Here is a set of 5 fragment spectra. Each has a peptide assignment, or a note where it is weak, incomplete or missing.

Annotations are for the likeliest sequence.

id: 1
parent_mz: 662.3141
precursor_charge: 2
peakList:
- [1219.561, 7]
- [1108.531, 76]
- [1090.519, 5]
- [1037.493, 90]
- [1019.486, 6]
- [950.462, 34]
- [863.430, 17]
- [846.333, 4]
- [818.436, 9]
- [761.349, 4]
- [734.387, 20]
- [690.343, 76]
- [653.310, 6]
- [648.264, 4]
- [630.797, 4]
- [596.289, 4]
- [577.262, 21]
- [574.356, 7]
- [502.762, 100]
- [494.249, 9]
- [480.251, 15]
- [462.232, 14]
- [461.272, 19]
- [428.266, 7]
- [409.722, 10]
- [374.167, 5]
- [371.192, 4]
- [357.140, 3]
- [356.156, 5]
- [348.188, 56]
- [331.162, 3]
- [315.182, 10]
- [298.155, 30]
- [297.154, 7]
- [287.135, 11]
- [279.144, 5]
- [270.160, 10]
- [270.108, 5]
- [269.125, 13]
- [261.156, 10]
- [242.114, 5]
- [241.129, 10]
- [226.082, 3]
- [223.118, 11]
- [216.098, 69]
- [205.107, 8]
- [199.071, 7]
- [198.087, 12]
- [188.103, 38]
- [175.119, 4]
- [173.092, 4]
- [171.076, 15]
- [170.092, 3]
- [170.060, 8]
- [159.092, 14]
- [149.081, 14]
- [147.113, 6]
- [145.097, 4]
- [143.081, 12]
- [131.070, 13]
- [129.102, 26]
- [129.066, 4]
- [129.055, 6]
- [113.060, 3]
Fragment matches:
- 147.113: y1
- 261.156: y2
- 348.188: y3
- 461.272: y4
- 574.356: y5
- 734.387: y6
- 863.430: y7
- 950.462: y8
- 1037.493: y9
- 1108.531: y10
- 216.098: b2
- 287.135: b3
- 374.167: b4
- 129.102: y1-H2O
- 331.162: y3-NH3
- 1019.486: y9-H2O
- 1090.519: y10-H2O
- 596.289: y11-H2O++
- 198.087: b2-H2O
- 199.071: b2-NH3
- 269.125: b3-H2O
- 270.108: b3-NH3
- 356.156: b4-H2O
- 357.140: b4-NH3
- 846.333: b8-NH3
- 188.103: a2
- 653.310: parent-H2O++
- 145.097: internal TA-CO
- 173.092: internal TA
Proposed peptides:
1. NTASSEC[Carbamidomethyl]LISNK (99%)
Modifications: carbamidomethylation on C7; Molecular formula: C52H90N16O22S; Bond coverage: 10 of 11

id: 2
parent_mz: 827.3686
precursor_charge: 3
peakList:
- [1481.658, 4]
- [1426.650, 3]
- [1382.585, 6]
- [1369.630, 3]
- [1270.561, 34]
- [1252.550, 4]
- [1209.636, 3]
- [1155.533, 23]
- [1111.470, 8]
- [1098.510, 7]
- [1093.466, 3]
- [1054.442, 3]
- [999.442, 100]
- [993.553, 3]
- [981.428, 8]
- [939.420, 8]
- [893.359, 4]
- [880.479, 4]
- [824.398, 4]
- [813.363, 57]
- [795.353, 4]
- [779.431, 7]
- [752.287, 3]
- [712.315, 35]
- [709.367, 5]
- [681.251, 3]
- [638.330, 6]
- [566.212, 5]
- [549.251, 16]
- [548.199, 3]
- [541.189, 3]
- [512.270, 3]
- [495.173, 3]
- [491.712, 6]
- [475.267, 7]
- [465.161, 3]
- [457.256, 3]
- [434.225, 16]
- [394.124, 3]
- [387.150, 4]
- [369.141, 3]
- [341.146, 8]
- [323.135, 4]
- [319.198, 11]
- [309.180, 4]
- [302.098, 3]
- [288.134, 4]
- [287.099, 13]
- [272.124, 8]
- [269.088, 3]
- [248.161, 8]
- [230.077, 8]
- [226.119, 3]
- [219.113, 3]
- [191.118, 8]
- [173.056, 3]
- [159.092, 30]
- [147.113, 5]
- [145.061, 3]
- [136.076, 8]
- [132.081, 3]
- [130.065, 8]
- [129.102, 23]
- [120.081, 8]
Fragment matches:
- 147.113: y1
- 248.161: y2
- 319.198: y3
- 434.225: y4
- 549.251: y5
- 712.315: y6
- 813.363: y7
- 999.442: y8
- 1098.510: y9
- 1155.533: y10
- 1270.561: y11
- 1369.630: y12
- 1426.650: y13
- 219.113: b2
- 475.267: b4
- 638.330: b5
- 709.367: b6
- 824.398: b7
- 939.420: b8
- 1054.442: b9
- 1111.470: b10
- 1382.585: b13
- 1481.658: b14
- 129.102: y1-H2O
- 795.353: y7-H2O
- 981.428: y8-H2O
- 491.712: y8-NH3++
- 1252.550: y11-H2O
- 457.256: b4-H2O
- 1093.466: b10-H2O
- 191.118: a2
- 145.061: internal N[Deamidated]G-CO
- 173.056: internal N[Deamidated]G
- 272.124: internal N[Deamidated]GV
- 288.134: internal WT
- 302.098: internal AN[Deamidated]D
- 387.150: internal DN[Deamidated]GV
- 394.124: internal YDD
- 465.161: internal YAN[Deamidated]D
- 495.173: internal TYDD
- 120.081: Imm-F
- 136.076: Imm-Y
- 159.092: Imm-W
Proposed peptides:
1. AFKQYAN[Deamidated]DN[Deamidated]GVDGVWTYDDATK (99%)
Modifications: deamidation on N7 and deamidation on N9; Molecular formula: C110H154N26O40; Bond coverage: 19 of 21

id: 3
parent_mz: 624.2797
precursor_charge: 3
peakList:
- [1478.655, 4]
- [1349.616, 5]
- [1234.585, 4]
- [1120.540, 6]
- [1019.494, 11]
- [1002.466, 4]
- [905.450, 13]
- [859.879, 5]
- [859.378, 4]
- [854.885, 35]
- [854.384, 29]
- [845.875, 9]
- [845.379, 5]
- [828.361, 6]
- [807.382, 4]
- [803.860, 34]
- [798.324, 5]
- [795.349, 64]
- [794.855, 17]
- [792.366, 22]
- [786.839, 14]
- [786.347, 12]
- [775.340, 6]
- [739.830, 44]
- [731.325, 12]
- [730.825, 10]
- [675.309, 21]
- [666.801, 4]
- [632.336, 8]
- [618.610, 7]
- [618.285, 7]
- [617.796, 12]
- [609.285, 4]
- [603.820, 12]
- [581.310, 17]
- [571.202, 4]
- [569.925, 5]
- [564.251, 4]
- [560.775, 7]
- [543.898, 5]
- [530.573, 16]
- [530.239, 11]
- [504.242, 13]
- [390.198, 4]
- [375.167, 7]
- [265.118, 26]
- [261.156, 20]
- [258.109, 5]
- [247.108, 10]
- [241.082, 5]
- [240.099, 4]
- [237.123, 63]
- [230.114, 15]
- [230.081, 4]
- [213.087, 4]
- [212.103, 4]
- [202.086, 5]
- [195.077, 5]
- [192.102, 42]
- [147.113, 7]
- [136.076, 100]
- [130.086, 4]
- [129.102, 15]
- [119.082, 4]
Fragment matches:
- 147.113: y1
- 261.156: y2
- 390.198: y3
- 504.242: y4
- 632.336: y5
- 792.366: y6
- 905.450: y7
- 1019.494: y8
- 1120.540: y9
- 560.775: y9++
- 1234.585: y10
- 617.796: y10++
- 1349.616: y11
- 675.309: y11++
- 1478.655: y12
- 739.830: y12++
- 803.860: y13++
- 854.384: y14++
- 569.925: y14+++
- 265.118: b2
- 129.102: y1-H2O
- 130.086: y1-NH3
- 775.340: y6-NH3
- 1002.466: y8-NH3
- 609.285: y10-NH3++
- 666.801: y11-NH3++
- 730.825: y12-H2O++
- 794.855: y13-H2O++
- 795.349: y13-NH3++
- 845.379: y14-H2O++
- 845.875: y14-NH3++
- 247.108: b2-H2O
- 375.167: b3-H2O
- 237.123: a2
- 618.610: parent-NH3+++
- 202.086: internal DN-CO
- 212.103: internal TQ-H2O
- 230.081: internal DN
- 230.114: internal TQ
- 240.099: internal QE-H2O
- 258.109: internal QE
- 136.076: Imm-Y
- 731.325: y12-H2O++ iso1
- 854.885: y14++ iso1
Proposed peptides:
1. YTQEDNTNLC[Carbamidomethyl]KNENK (99%)
Modifications: carbamidomethylation on C10; Molecular formula: C75H119N23O31S; Bond coverage: 14 of 14

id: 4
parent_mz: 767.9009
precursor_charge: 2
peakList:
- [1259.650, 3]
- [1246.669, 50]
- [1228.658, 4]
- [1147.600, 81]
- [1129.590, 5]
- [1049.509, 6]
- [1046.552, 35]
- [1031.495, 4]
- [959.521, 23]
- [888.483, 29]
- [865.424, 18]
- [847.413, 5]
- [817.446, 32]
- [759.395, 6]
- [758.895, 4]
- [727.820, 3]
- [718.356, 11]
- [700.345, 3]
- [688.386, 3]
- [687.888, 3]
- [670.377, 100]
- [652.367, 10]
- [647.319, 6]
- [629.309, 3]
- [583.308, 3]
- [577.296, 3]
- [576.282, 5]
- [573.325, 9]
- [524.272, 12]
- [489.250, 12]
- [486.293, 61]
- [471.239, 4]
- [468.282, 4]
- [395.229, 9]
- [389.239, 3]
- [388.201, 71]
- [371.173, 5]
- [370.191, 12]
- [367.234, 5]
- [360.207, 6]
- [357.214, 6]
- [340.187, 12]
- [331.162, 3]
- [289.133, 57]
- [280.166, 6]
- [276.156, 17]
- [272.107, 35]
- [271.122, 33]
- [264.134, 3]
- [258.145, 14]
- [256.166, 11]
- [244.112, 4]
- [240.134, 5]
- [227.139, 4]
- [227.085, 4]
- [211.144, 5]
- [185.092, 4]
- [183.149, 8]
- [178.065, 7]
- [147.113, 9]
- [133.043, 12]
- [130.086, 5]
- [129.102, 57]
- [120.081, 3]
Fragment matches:
- 147.113: y1
- 276.156: y2
- 389.239: y3
- 486.293: y4
- 573.325: y5
- 670.377: y6
- 817.446: y7
- 888.483: y8
- 959.521: y9
- 1046.552: y10
- 1147.600: y11
- 1246.669: y12
- 687.888: y13++
- 289.133: b2
- 388.201: b3
- 489.250: b4
- 576.282: b5
- 647.319: b6
- 718.356: b7
- 865.424: b8
- 1049.509: b10
- 1259.650: b12
- 129.102: y1-H2O
- 130.086: y1-NH3
- 258.145: y2-H2O
- 468.282: y4-H2O
- 652.367: y6-H2O
- 1129.590: y11-H2O
- 1228.658: y12-H2O
- 271.122: b2-H2O
- 272.107: b2-NH3
- 370.191: b3-H2O
- 371.173: b3-NH3
- 471.239: b4-H2O
- 629.309: b6-H2O
- 700.345: b7-H2O
- 847.413: b8-H2O
- 1031.495: b10-H2O
- 133.043: a1
- 360.207: a3
- 758.895: parent-H2O++
- 759.395: parent-NH3++
- 183.149: internal PI-CO
- 185.092: internal PS
- 211.144: internal PI
- 331.162: internal TSAA
- 340.187: internal PIE
- 395.229: internal PSPI
- 524.272: internal PSPIE
- 120.081: Imm-F
- 688.386: y13++ iso1
Proposed peptides:
1. C[Carbamidomethyl]KVTSAAFPSPIEK (99%)
Modifications: carbamidomethylation on C1; Molecular formula: C68H111N17O21S; Bond coverage: 13 of 13

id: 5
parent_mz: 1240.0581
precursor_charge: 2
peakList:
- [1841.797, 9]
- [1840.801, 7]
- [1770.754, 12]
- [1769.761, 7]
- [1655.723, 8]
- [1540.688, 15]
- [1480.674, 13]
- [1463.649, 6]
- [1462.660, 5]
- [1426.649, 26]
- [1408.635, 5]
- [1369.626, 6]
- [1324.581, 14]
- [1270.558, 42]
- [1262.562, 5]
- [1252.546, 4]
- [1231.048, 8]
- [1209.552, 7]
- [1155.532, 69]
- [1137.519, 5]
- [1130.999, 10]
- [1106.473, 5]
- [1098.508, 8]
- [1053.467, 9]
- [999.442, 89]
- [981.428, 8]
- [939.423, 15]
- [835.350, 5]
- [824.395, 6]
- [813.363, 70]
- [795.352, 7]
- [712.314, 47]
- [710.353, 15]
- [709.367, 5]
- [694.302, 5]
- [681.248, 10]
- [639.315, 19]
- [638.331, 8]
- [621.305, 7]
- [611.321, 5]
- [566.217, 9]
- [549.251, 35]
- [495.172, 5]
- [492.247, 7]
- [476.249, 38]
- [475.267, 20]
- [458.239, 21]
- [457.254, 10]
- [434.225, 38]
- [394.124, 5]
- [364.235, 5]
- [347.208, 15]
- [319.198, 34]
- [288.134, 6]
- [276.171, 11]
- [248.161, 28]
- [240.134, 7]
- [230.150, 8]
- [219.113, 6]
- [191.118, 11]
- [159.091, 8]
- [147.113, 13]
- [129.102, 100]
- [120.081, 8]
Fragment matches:
- 147.113: y1
- 248.161: y2
- 319.198: y3
- 434.225: y4
- 549.251: y5
- 712.314: y6
- 813.363: y7
- 999.442: y8
- 1098.508: y9
- 1155.532: y10
- 1270.558: y11
- 1369.626: y12
- 1426.649: y13
- 1540.688: y14
- 1655.723: y15
- 1770.754: y16
- 1841.797: y17
- 1130.999: y20++
- 219.113: b2
- 347.208: b3
- 475.267: b4
- 638.331: b5
- 709.367: b6
- 824.395: b7
- 939.423: b8
- 1053.467: b9
- 1209.552: b11
- 1324.581: b12
- 1480.674: b14
- 129.102: y1-H2O
- 230.150: y2-H2O
- 694.302: y6-H2O
- 795.352: y7-H2O
- 981.428: y8-H2O
- 1137.519: y10-H2O
- 1252.546: y11-H2O
- 1408.635: y13-H2O
- 457.254: b4-H2O
- 458.239: b4-NH3
- 621.305: b5-NH3
- 1462.660: b14-H2O
- 1463.649: b14-NH3
- 191.118: a2
- 1231.048: parent-H2O++
- 276.171: internal FK
- 288.134: internal WT
- 394.124: internal YDD
- 495.172: internal TYDD
- 566.217: internal WTYD
- 120.081: Imm-F
- 159.091: Imm-W
Proposed peptides:
1. AFKQYAN[Deamidated]DNGVDGVWTYDDATK (80%)
2. AFKQ[Deamidated]YANDNGVDGVWTYDDATK (20%)

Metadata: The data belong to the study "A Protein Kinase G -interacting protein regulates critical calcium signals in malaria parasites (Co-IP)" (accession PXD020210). Species sampled: Plasmodium berghei anka.